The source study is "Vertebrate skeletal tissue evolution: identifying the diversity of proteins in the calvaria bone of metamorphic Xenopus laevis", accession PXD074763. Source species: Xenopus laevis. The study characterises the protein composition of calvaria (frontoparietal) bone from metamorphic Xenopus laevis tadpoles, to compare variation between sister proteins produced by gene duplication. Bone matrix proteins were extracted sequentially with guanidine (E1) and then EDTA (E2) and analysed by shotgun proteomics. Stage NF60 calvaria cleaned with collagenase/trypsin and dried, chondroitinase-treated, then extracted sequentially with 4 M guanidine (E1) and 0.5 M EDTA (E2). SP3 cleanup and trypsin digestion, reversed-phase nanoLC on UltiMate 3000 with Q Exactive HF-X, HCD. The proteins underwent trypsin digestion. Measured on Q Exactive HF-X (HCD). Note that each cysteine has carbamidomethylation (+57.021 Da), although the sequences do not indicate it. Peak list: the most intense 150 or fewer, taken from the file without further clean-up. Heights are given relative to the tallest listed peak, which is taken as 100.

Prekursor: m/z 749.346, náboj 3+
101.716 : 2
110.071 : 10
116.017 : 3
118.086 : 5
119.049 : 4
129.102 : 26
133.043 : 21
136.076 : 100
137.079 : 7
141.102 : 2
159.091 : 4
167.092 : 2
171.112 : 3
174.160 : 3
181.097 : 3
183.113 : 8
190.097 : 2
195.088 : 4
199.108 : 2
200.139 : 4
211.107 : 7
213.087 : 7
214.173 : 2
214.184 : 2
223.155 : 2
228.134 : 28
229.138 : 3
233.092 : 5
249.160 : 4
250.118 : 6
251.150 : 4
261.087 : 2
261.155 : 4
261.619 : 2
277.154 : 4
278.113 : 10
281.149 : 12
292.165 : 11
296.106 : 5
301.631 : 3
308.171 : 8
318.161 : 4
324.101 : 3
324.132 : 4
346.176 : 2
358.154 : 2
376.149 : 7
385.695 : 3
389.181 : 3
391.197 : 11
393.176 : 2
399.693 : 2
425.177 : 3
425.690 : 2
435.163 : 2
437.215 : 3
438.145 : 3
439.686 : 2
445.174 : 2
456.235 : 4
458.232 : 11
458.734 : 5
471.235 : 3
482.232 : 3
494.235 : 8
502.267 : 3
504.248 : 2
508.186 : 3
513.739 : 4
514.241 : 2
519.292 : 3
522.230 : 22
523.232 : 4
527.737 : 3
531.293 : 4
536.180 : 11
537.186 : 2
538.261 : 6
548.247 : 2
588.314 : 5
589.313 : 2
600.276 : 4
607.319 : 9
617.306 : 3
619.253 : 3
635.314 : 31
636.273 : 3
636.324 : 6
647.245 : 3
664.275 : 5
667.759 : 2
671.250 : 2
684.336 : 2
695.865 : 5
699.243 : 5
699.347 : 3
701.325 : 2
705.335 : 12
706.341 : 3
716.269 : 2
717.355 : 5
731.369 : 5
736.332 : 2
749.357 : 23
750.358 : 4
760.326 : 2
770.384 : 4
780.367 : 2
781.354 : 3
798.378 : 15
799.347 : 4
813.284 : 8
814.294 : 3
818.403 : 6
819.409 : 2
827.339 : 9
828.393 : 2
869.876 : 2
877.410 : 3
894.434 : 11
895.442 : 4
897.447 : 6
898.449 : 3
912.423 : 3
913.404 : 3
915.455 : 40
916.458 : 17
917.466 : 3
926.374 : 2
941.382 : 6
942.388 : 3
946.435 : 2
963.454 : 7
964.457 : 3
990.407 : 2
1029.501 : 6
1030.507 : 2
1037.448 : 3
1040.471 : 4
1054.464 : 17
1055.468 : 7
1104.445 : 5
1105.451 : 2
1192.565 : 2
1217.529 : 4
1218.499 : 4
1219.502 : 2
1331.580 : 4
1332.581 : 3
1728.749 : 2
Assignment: INYKPDYCYNPTEGHLYV
Certainty: 99%
Calculated monoisotopic mass: 2245.0150 Da
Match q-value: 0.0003
From protein: Pentraxin family member (LOC108699321, A0A1L8FBB8)
Protein positions: 224-241
Species: Xenopus laevis
Precursor neutral mass: 2245.016 Da
Residues the ladder does not order: I1-N2, P5-D6, H15-L16
Peak labels: 110.071 H immonium; 118.086 y1; 133.043 C(cam) immonium; 136.076 Y immonium; 137.079 Y immonium iso1; 167.092 internal GH-CO; 171.112 internal PT-CO; 181.097 internal PT-H2O; 195.088 internal GH; 199.108 internal PT; 200.139 a2; 211.107 b2-NH3; 213.087 internal PD; 223.155 internal HL-CO; 228.134 b2; 229.138 b2 iso1; 249.160 internal LY-CO; 250.118 internal NY-CO; 251.150 internal HL; 277.154 internal LY; 278.113 internal NY; 281.149 y2; 292.165 internal YK; 296.106 internal YC-CO; 308.171 internal GHL; 324.101 internal YC; 324.132 internal EGH; 376.149 internal PDY; 391.197 b3; 425.177 internal TEGH; 437.215 internal EGHL; 438.145 internal CYN; 458.232 y8^2+; 458.734 y8^2+ iso1; 471.235 internal GHLY; 502.267 b4-NH3; 504.248 internal YKPD; 519.292 b4; 522.230 internal PTEGH; 523.232 internal PTEGH iso1; 527.737 b8^2+; 531.293 y4; 536.180 internal PDYC; 537.186 internal PDYC iso1; 588.314 y5; 589.313 y5 iso1; 635.314 internal PTEGHL; 699.243 internal PDYCY; 699.347 y6-H2O; 717.355 y6; 731.369 b6; 813.284 internal PDYCYN; 814.294 internal PDYCYN iso1; 818.403 y7; 819.409 y7 iso1; 877.410 b7-NH3; 894.434 b7; 895.442 b7 iso1; 897.447 y8-H2O; 898.449 y8-H2O iso1; 915.455 y8; 916.458 y8 iso1; 917.466 y8 iso2; 1029.501 y9; 1030.507 y9 iso1; 1037.448 b8-NH3; 1054.464 b8; 1055.468 b8 iso1; 1192.565 y10; 1217.529 b9; 1331.580 b10; 1332.581 b10 iso1